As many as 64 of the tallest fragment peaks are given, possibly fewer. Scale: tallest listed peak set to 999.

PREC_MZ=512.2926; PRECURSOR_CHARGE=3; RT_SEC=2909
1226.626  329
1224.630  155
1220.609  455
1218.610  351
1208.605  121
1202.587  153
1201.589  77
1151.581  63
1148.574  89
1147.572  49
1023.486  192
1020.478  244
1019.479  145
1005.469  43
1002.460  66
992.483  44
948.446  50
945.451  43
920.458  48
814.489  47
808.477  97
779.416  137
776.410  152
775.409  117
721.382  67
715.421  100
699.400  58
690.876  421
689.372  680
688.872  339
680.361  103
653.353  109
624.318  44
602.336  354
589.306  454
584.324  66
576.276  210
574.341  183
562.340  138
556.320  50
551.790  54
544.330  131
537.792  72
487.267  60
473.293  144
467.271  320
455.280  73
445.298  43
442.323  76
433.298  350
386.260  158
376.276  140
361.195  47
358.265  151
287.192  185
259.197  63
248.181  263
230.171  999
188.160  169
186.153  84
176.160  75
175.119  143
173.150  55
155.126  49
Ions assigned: -
Assignment: unknown
Precursor neutral mass: 1533.856 Da

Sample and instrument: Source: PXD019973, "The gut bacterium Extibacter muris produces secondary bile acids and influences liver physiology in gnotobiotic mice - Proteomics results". The sample was prepared from Mus musculus. The sample: material: liver. Protease used: trypsin. Data were collected on Q Exactive HF.